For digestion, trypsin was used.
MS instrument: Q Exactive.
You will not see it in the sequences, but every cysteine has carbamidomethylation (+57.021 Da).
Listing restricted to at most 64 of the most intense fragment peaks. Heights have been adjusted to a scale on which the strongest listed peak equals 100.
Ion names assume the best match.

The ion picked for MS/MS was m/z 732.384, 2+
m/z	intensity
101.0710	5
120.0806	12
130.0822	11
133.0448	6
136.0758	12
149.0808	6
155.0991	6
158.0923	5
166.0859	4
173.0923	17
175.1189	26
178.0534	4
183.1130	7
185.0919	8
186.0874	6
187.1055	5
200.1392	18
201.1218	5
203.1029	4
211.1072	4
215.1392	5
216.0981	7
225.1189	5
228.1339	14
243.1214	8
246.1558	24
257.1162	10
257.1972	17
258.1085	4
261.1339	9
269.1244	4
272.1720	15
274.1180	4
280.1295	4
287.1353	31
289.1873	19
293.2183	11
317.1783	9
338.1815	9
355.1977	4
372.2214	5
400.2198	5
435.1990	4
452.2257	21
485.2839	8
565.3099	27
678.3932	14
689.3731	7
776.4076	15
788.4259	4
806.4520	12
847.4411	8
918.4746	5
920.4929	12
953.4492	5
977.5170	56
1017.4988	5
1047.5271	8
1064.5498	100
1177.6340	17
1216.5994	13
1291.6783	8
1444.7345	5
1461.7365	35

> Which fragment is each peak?
y_1 175.1189 | y_2 338.1815 | y_3 452.2257 | y_4 565.3099 | y_5 678.3932 | y_6 806.4520 | y_7 920.4929 | y_8 977.5170 | y_9 1064.5498 | y_10 1177.6340 | y_11 1291.6783 | b_2 173.0923 | b_3 287.1353 | b_4 400.2198 | y_1-NH3 158.0923 | y_3-NH3 435.1990 | y_9-NH3 1047.5271 | b_3-H2O 269.1244 | a_4 372.2214 | int(LS-H2O) 183.1130 | int(AN) 186.0874 | int(NL-CO) 200.1392 | int(LS) 201.1218 | int(NL) 228.1339 | imm. Q 101.0710 | imm. Y 136.0758

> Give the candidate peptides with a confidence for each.
TANLSGNQIINYR (99%)

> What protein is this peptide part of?
Clathrin heavy chain (LOC112293143, A9RFW2, Physcomitrium patens), residues 151 to 163; the same sequence is also encoded elsewhere (other genes: 1).